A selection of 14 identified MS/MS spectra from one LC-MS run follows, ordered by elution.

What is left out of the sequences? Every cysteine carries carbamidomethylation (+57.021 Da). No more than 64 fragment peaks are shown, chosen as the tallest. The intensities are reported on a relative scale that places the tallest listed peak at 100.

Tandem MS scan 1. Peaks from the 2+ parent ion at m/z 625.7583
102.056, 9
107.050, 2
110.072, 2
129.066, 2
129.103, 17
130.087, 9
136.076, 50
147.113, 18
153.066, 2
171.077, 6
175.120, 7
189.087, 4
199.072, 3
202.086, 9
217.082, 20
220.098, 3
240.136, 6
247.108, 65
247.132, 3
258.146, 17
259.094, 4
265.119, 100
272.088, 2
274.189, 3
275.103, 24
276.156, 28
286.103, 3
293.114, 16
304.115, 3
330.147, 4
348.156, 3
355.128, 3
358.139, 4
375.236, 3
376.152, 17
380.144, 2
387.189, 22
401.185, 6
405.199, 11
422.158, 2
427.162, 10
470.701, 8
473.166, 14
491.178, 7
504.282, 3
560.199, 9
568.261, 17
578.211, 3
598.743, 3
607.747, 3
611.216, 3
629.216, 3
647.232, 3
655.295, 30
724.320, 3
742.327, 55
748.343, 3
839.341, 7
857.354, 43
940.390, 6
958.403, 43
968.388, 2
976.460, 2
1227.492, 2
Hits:
  EYTDSSYEEK | very strong, 99%
Calculated mass: 1249.4986 Da; Bonds covered: 8 of 9
Annotated peaks:
147.113	y1 +K
276.156	y2 +E
405.199	y3 +E
568.261	y4 +Y
655.295	y5 +S
742.327	y6 +S
857.354	y7 +D
958.403	y8 +T
293.114	b2 +EY
129.103	y1-H2O
130.087	y1-NH3
258.146	y2-H2O
387.189	y3-H2O
724.320	y6-H2O
839.341	y7-H2O
940.390	y8-H2O
470.701	y8-H2O(2+)
275.103	b2-H2O
376.152	b3-H2O
491.178	b4-H2O
578.211	b5-H2O
102.056	a1
265.119	a2
189.087	internal TD-CO
199.072	internal TD-H2O
217.082	internal TD
259.094	internal EE
286.103	internal TDS-H2O
304.115	internal TDS
380.144	internal YTD
422.158	internal YEE
136.076	imm Y

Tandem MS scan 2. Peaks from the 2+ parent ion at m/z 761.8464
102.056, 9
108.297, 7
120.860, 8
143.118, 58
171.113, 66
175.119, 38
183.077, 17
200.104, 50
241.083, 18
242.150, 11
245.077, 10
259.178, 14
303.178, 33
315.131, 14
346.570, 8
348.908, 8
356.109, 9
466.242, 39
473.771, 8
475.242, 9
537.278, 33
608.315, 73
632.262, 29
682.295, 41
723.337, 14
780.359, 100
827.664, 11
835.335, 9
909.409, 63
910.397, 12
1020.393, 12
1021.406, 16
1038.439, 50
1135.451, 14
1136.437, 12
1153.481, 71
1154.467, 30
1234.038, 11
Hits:
  AVAQN[+0.9840]EEGDAAYQR | very strong, 98%
Calculated mass: 1521.6696 Da; Bonds covered: 12 of 13; Organism: Homo sapiens
Annotated peaks:
175.119	y1 +R
303.178	y2 +Q
466.242	y3 +Y
537.278	y4 +A
608.315	y5 +A
723.337	y6 +D
780.359	y7 +G
909.409	y8 +E
1038.439	y9 +E
1153.481	y10 +N[+0.9840]
171.113	b2 +AV
242.150	b3 +A
1135.451	y10-H2O
1136.437	y10-NH3
632.262	y11-H2O(2+)
143.118	a2
200.104	internal AQ
245.077	internal N[+0.9840]E
315.131	internal AQN[+0.9840]
102.056	imm E

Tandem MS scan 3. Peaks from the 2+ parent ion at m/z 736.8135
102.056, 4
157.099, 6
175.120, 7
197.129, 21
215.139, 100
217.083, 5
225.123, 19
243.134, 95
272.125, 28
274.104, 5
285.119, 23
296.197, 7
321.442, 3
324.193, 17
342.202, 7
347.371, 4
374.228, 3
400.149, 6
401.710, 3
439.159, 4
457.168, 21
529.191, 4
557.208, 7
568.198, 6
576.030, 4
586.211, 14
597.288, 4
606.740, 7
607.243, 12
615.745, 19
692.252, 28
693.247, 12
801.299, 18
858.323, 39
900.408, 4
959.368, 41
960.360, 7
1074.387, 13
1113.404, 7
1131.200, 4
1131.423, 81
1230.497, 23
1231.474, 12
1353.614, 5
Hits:
  ELVGDTGSQEGDHE | very strong, 99%
Calculated mass: 1471.6063 Da; Bonds covered: 10 of 13; Organism: Homo sapiens
Annotated peaks:
285.119	y2 +HE
400.149	y3 +D
457.168	y4 +G
586.211	y5 +E
801.299	y7 +SQ
858.323	y8 +G
959.368	y9 +T
1074.387	y10 +D
1131.423	y11 +G
1230.497	y12 +V
615.745	y12(2+)
243.134	b2 +EL
342.202	b3 +V
439.159	y4-H2O
568.198	y5-H2O
529.191	y10-NH3(2+)
1113.404	y11-H2O
557.208	y11-H2O(2+)
606.740	y12-H2O(2+)
607.243	y12-NH3(2+)
225.123	b2-H2O
324.193	b3-H2O
597.288	b6-H2O
102.056	a1
215.139	a2
157.099	internal VG
217.083	internal DT
272.125	internal VGD
274.104	internal GDT

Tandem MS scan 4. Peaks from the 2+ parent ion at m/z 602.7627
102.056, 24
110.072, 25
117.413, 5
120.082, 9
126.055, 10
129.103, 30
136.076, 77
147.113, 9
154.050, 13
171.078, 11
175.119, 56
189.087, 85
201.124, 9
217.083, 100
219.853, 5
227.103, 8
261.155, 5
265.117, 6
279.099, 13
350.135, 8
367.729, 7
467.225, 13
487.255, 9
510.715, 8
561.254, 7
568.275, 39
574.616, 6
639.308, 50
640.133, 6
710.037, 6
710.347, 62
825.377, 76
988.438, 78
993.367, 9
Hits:
  SEYDAATYER | very strong, 99%
Calculated mass: 1203.5044 Da; Bonds covered: 7 of 9; Organism: Homo sapiens
Annotated peaks:
175.119	y1 +R
467.225	y3 +YE
568.275	y4 +T
639.308	y5 +A
710.347	y6 +A
825.377	y7 +D
988.438	y8 +Y
217.083	b2 +SE
189.087	a2
265.117	internal TY
279.099	internal YD
350.135	internal YDA
102.056	imm E
136.076	imm Y

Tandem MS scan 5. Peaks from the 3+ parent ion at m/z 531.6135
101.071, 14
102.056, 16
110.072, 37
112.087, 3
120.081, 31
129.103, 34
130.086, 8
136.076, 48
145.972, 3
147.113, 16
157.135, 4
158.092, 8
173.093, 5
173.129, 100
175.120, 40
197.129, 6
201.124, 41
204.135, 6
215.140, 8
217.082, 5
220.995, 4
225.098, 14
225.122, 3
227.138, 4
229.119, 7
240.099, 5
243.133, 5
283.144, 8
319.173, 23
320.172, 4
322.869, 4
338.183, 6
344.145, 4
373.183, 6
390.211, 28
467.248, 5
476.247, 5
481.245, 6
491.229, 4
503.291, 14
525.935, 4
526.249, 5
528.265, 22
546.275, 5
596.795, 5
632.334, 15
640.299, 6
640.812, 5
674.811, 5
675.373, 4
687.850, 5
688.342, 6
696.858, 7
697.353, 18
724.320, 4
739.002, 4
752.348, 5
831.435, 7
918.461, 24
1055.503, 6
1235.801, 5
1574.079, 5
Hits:
  SLLSHHSAQELAGSR | very strong, 99%
Calculated mass: 1591.8067 Da; Bonds covered: 11 of 14; Organism: Homo sapiens
Annotated peaks:
175.120	y1 +R
319.173	y3 +GS
390.211	y4 +A
503.291	y5 +L
632.334	y6 +E
831.435	y8 +AQ
918.461	y9 +S
1055.503	y10 +H
528.265	y10(2+)
596.795	y11(2+) +H
640.299	y12(2+) +S
696.858	y13(2+) +L
201.124	b2 +SL
338.183	b6(2+)
481.245	b9(2+) +SAQ
158.092	y1-NH3
373.183	y4-NH3
687.850	y13-H2O(2+)
688.342	y13-NH3(2+)
173.129	a2
525.935	p-NH3(3+)
215.140	internal EL-CO
225.098	internal SH
225.122	internal EL-H2O
243.133	internal EL
101.071	imm Q
102.056	imm E
110.072	imm H
112.087	imm R-NH3

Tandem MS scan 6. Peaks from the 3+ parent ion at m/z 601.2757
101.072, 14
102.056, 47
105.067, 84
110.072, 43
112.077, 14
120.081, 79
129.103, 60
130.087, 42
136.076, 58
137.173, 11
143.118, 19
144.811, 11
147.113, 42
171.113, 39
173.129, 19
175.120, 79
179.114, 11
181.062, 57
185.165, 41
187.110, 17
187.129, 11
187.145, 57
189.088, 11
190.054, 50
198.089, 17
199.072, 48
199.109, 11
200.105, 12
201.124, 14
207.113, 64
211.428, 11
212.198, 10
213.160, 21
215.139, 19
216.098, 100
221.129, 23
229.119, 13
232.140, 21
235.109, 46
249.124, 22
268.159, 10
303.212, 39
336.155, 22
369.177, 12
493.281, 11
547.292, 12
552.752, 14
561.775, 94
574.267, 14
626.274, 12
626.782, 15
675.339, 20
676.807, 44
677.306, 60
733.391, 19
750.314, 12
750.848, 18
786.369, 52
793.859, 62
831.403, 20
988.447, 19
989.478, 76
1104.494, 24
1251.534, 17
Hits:
  SQSFTFDDAQQEDRK | very strong, 99%
Calculated mass: 1800.7915 Da; Bonds covered: 9 of 14; Organism: Homo sapiens
Annotated peaks:
147.113	y1 +K
303.212	y2 +R
547.292	y4 +ED
675.339	y5 +Q
989.478	y8 +DAQ
1104.494	y9 +D
552.752	y9(2+)
626.274	y10(2+) +F
676.807	y11(2+) +T
793.859	y13(2+) +SF
216.098	b2 +SQ
129.103	y1-H2O
130.087	y1-NH3
786.369	y6-NH3
198.089	b2-H2O
199.072	b2-NH3
336.155	internal SFT
101.072	imm Q
102.056	imm E
120.081	imm F
677.306	y11(2+) isotope

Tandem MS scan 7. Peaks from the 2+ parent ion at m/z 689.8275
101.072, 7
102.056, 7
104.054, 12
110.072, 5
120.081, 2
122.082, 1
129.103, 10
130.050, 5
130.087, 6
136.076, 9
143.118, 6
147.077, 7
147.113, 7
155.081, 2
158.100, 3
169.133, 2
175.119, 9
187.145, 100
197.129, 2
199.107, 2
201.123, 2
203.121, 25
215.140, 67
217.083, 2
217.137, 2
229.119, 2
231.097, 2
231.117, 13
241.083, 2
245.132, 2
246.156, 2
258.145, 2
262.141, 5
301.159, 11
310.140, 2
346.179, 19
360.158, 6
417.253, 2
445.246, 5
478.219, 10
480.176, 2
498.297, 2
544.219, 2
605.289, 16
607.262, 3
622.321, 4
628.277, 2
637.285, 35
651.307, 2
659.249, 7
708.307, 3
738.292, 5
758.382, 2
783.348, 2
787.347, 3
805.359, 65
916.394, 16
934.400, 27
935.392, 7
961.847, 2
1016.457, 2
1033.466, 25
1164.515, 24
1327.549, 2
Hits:
  TLMVEPTESEDK | very strong, 99%
Calculated mass: 1377.6334 Da; Bonds covered: 9 of 11; Organism: Homo sapiens
Annotated peaks:
147.113	y1 +K
262.141	y2 +D
478.219	y4 +SE
607.262	y5 +E
708.307	y6 +T
805.359	y7 +P
934.400	y8 +E
1033.466	y9 +V
1164.515	y10 +M
215.140	b2 +TL
346.179	b3 +M
445.246	b4 +V
129.103	y1-H2O
130.087	y1-NH3
787.347	y7-H2O
916.394	y8-H2O
1016.457	y9-NH3
197.129	b2-H2O
187.145	a2
417.253	a4
199.107	internal PT
201.123	internal VE-CO
203.121	internal MV-CO
217.083	internal ES
217.137	internal LM-CO
229.119	internal VE
231.097	internal TE
231.117	internal MV
245.132	internal LM
360.158	internal MVE
659.249	internal PTESED
102.056	imm E
104.054	imm M

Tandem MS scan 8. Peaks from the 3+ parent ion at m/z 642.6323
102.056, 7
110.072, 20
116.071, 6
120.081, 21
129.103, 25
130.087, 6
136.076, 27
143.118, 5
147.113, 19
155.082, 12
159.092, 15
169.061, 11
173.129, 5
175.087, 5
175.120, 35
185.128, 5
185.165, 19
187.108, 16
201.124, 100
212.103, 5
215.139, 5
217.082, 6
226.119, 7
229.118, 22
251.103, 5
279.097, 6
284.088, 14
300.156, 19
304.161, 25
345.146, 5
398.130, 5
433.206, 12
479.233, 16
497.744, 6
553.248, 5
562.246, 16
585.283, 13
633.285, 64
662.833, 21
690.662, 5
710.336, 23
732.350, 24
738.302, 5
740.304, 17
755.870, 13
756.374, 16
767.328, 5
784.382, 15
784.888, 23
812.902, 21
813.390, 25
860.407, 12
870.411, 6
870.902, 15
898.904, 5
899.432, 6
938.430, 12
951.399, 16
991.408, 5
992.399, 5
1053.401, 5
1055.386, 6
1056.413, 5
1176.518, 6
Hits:
  EGDGGWRPGGPGAVAEEER | very strong, 99%
Calculated mass: 1924.8664 Da; Bonds covered: 14 of 18; Organism: Homo sapiens
Annotated peaks:
175.120	y1 +R
304.161	y2 +E
433.206	y3 +E
562.246	y4 +E
633.285	y5 +A
732.350	y6 +V
860.407	y8 +GA
479.233	y9(2+) +P
662.833	y13(2+)
755.870	y14(2+) +W
784.382	y15(2+) +G
812.902	y16(2+) +G
870.411	y17(2+) +D
898.904	y18(2+) +G
169.061	b2-H2O
284.088	b3-H2O
398.130	b5-H2O
740.304	b7-H2O
951.399	b10-H2O
553.248	b12-H2O(2+)
1176.518	b13-H2O
102.056	a1
155.082	internal PG
212.103	internal PGG
226.119	internal PGA
300.156	internal VAE
159.092	imm W
756.374	y14(2+) isotope
784.888	y15(2+) isotope

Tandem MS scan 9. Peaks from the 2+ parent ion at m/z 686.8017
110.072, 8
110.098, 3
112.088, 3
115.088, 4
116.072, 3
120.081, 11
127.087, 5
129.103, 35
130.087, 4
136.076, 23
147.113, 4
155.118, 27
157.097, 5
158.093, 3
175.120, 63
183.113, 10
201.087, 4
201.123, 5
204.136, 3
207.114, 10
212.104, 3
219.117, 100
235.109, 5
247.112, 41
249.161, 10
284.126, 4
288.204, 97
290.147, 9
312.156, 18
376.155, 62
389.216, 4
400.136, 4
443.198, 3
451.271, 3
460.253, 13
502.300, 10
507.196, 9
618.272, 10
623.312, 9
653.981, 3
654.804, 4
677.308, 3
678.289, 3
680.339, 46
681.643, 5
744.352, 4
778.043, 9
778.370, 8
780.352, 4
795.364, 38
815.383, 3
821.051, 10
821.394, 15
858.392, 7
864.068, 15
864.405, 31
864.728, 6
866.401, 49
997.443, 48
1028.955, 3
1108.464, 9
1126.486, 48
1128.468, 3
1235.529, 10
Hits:
  M[+15.9949]VEMADGYAVDR | very strong, 99%
Calculated mass: 1371.5799 Da; Bonds covered: 10 of 11; Organism: Homo sapiens
Annotated peaks:
175.120	y1 +R
290.147	y2 +D
389.216	y3 +V
460.253	y4 +A
623.312	y5 +Y
680.339	y6 +G
795.364	y7 +D
866.401	y8 +A
997.443	y9 +M
1126.486	y10 +E
247.112	b2 +M[+15.9949]V
376.155	b3 +E
507.196	b4 +M
158.093	y1-NH3
183.113	b2-CH4SO
312.156	b3-CH4SO
443.198	b4-CH4SO
219.117	a2
654.804	p-CH4SO(2+)
678.289	p-NH3(2+)
207.114	internal YA-CO
235.109	internal YA
112.088	imm R-NH3
136.076	imm Y

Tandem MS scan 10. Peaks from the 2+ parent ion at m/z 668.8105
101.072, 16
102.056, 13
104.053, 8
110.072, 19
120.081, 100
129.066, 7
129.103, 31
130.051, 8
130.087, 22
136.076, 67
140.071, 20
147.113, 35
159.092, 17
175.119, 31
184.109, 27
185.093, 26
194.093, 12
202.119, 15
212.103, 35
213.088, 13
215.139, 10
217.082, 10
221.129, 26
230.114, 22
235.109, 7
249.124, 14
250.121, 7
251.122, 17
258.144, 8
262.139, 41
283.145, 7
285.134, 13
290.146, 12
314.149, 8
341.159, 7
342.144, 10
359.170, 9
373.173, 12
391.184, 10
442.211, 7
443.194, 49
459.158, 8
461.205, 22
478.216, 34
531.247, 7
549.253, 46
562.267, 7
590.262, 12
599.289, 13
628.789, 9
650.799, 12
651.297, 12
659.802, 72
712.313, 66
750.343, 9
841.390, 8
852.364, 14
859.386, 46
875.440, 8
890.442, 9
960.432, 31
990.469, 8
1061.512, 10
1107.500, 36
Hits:
  QTFTFYASEDK | very strong, 99%
Calculated mass: 1335.5983 Da; Bonds covered: 8 of 10; Organism: Homo sapiens
Annotated peaks:
147.113	y1 +K
262.139	y2 +D
391.184	y3 +E
478.216	y4 +S
549.253	y5 +A
712.313	y6 +Y
960.432	y8 +TF
1107.500	y9 +F
230.114	b2 +QT
129.103	y1-H2O
130.087	y1-NH3
373.173	y3-H2O
531.247	y5-H2O
212.103	b2-H2O
213.088	b2-NH3
359.170	b3-H2O
461.205	b4-NH3
841.390	b7-H2O
101.072	a1
202.119	a2
659.802	p-H2O(2+)
217.082	internal SE
221.129	internal TF-CO
235.109	internal YA
249.124	internal TF
102.056	imm E
120.081	imm F
136.076	imm Y

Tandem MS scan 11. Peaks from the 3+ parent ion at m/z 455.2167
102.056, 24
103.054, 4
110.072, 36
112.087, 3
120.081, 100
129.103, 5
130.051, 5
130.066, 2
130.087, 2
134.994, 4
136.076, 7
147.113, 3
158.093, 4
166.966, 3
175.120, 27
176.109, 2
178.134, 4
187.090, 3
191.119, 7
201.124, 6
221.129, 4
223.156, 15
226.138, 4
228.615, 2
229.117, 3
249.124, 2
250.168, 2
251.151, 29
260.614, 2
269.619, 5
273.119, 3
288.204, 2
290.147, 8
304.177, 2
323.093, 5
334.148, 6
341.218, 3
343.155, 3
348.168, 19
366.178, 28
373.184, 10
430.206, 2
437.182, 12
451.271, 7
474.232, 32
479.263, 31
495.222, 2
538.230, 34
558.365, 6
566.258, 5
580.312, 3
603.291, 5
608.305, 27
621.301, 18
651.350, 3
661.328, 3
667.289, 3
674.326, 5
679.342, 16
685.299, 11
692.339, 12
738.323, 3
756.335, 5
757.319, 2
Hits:
  HLDIEAFTM[+15.9949]DR | very strong, 99%
Calculated mass: 1362.6238 Da; Bonds covered: 9 of 10; Organism: Homo sapiens
Annotated peaks:
175.120	y1 +R
290.147	y2 +D
437.182	y3 +M[+15.9949]
538.230	y4 +T
269.619	y4(2+)
685.299	y5 +F
343.155	y5(2+)
756.335	y6 +A
251.151	b2 +HL
366.178	b3 +D
479.263	b4 +I
608.305	b5 +E
679.342	b6 +A
158.093	y1-NH3
273.119	y2-NH3
373.184	y3-CH4SO
474.232	y4-CH4SO
260.614	y4-H2O(2+)
621.301	y5-CH4SO
667.289	y5-H2O
334.148	y5-H2O(2+)
692.339	y6-CH4SO
738.323	y6-H2O
348.168	b3-H2O
661.328	b6-H2O
223.156	a2
580.312	a5
651.350	a6
201.124	internal LD-CO
221.129	internal FT-CO
229.117	internal LD
249.124	internal FT
102.056	imm E
110.072	imm H
112.087	imm R-NH3
120.081	imm F

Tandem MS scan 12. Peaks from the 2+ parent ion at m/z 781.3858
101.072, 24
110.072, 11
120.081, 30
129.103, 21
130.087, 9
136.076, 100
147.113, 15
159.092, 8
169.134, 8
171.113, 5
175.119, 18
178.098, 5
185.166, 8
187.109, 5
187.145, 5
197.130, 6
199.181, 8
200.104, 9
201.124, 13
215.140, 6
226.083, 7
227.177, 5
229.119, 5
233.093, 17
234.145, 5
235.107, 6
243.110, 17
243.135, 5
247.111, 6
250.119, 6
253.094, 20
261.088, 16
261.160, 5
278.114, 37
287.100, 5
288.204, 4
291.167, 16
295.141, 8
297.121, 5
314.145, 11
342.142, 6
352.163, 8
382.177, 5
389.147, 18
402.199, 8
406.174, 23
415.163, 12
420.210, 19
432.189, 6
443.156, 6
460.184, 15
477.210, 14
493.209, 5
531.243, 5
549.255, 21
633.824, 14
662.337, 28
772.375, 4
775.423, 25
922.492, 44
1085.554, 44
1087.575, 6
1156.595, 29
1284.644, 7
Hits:
  YNQAYFLLEEGSK | very strong, 99%
Calculated mass: 1560.7460 Da; Bonds covered: 11 of 12; Organism: Homo sapiens
Annotated peaks:
147.113	y1 +K
234.145	y2 +S
291.167	y3 +G
420.210	y4 +E
549.255	y5 +E
662.337	y6 +L
775.423	y7 +L
922.492	y8 +F
1085.554	y9 +Y
1156.595	y10 +A
1284.644	y11 +Q
278.114	b2 +YN
406.174	b3 +Q
477.210	b4 +A
129.103	y1-H2O
130.087	y1-NH3
402.199	y4-H2O
531.243	y5-H2O
633.824	y11-H2O(2+)
261.088	b2-NH3
389.147	b3-NH3
460.184	b4-NH3
250.119	a2
772.375	p-H2O(2+)
199.181	internal LL-CO
200.104	internal QA
215.140	internal LE-CO
227.177	internal LL
235.107	internal AY
243.110	internal NQ
243.135	internal LE
261.160	internal FL
314.145	internal NQA
382.177	internal AYF
101.072	imm Q
120.081	imm F
136.076	imm Y

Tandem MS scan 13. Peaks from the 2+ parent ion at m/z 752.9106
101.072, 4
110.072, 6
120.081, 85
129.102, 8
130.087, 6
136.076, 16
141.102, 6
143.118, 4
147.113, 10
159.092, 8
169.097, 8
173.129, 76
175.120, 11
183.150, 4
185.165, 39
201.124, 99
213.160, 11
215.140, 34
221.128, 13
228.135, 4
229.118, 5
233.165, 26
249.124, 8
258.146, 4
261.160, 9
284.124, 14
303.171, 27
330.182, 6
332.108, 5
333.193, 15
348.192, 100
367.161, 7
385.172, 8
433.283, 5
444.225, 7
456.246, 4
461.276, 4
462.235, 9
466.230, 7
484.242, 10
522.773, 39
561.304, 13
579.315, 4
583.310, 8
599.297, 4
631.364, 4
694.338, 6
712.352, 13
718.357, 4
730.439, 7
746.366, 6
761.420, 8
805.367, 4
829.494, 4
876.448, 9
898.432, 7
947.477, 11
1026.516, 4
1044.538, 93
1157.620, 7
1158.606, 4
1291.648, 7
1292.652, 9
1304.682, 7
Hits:
  SIFLPADTVVEWK | very strong, 99%
Calculated mass: 1503.7973 Da; Bonds covered: 10 of 12; Organism: Homo sapiens
Annotated peaks:
147.113	y1 +K
333.193	y2 +W
462.235	y3 +E
561.304	y4 +V
761.420	y6 +TV
876.448	y7 +D
947.477	y8 +A
1044.538	y9 +P
522.773	y9(2+)
1157.620	y10 +L
579.315	y10(2+)
1304.682	y11 +F
201.124	b2 +SI
348.192	b3 +F
461.276	b4 +L
129.102	y1-H2O
130.087	y1-NH3
444.225	y3-H2O
330.182	b3-H2O
173.129	a2
433.283	a4
141.102	internal PA-CO
169.097	internal PA
229.118	internal VE
233.165	internal IF-CO
261.160	internal IF
284.124	internal PAD
385.172	internal PADT
484.242	internal PADTV
583.310	internal PADTVV
120.081	imm F
159.092	imm W

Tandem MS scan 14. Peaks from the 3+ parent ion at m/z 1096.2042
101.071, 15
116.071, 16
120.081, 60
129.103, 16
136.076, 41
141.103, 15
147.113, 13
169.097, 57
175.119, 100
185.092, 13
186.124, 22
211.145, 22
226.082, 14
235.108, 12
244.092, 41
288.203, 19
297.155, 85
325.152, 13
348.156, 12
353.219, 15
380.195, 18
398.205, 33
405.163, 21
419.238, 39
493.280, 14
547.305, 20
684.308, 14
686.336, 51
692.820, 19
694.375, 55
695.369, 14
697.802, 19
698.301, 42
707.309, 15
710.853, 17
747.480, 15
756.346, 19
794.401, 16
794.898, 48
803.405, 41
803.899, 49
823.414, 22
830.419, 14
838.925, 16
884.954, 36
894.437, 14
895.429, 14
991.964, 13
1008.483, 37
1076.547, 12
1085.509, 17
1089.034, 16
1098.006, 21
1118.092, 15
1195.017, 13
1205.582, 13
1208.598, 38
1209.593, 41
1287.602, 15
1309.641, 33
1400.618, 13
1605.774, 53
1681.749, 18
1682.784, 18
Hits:
  ENVDAMGVHTGDSVVVAPAQTLSNAEFQMLR | strong, 90%
Calculated mass: 3285.5758 Da; Bonds covered: 14 of 30; Organism: Homo sapiens
Annotated peaks:
175.119	y1 +R
288.203	y2 +L
419.238	y3 +M
547.305	y4 +Q
694.375	y5 +F
823.414	y6 +E
894.437	y7 +A
1008.483	y8 +N
1208.598	y10 +LS
1309.641	y11 +T
1605.774	y14 +PAQ
803.405	y14(2+)
838.925	y15(2+) +A
244.092	b2 +EN
756.346	b15(2+)
710.853	y12-NH3(2+)
794.401	y14-H2O(2+)
794.898	y14-NH3(2+)
830.419	y15-NH3(2+)
226.082	b2-H2O
325.152	b3-H2O
697.802	b14-H2O(2+)
698.301	b14-NH3(2+)
141.103	internal AP-CO
169.097	internal AP
297.155	internal PAQ
348.156	internal AEF
398.205	internal PAQT
101.071	imm Q
120.081	imm F
803.899	y14(2+) isotope
1209.593	y10 isotope

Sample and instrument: Sample origin: Homo sapiens. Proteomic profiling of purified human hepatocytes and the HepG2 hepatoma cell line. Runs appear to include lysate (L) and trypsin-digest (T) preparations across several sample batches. Tandem mass spectra were obtained by HCD.